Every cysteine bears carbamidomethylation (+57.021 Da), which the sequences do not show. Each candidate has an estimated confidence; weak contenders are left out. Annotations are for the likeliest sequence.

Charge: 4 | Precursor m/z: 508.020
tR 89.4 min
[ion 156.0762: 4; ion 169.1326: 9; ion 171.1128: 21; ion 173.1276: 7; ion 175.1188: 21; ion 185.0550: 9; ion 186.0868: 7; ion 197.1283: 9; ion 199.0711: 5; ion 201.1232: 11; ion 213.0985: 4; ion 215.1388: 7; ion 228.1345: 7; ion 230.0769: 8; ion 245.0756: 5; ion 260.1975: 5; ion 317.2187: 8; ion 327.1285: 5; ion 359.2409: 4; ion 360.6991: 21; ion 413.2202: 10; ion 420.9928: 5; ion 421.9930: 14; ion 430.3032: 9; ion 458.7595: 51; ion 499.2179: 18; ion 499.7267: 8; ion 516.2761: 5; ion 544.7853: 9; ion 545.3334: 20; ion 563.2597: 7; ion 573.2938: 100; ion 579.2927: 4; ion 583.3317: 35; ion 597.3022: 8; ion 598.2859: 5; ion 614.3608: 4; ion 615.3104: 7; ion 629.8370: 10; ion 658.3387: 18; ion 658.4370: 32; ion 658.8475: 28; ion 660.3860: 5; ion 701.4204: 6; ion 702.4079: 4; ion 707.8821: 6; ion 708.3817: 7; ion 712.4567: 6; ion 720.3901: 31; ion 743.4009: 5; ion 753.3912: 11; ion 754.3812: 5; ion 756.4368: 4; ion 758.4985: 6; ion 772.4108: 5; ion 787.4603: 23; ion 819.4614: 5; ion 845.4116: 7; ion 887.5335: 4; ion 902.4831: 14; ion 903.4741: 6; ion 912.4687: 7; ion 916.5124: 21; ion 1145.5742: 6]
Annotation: 175.1188 [y1], 583.3317 [y5], 720.3901 [y6], 360.6991 [y6^2], 819.4614 [y7], 916.5124 [y8], 458.7595 [y8^2], 516.2761 [y9^2], 544.7853 [y10^2], 1145.5742 [y11], 573.2938 [y11^2], 629.8370 [y12^2], 707.8821 [y14^2], 743.4009 [y15^2], 171.1128 [b2], 228.1345 [b3], 615.3104 [b7], 597.3022 [b7-18], 598.2859 [b7-17], 753.3912 [b9-18], 754.3812 [b9-17], 169.1326 [internal PV-28], 186.0868 [internal GQ], 197.1283 [internal PV], 215.1388 [internal LT], 230.0769 [internal GGD], 327.1285 [internal GGDP], 708.3817 [y14^2 M+1]
Best hit: GLGQSTAVGIGGDPVHGLTHR
Confidence: 99%
Matched intensity: 57%; Observed mass: 2028.051 Da; Cleavage: one end was not made by the enzyme; Residues the ladder does not order: G1-L2, Q4-T6, V8-G9, G17-H20

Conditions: The sample is from Aquifex aeolicus. Sample conditions: strain: VF5; material: cells; medium: SME mineral medium with thiosulfate under H2/CO2; time: late exponential phase; extract: total protein extract (5% SDS), S-Trap digestion. The sample was digested using trypsin. Acquisition details: instrument Q Exactive, fragmentation HCD.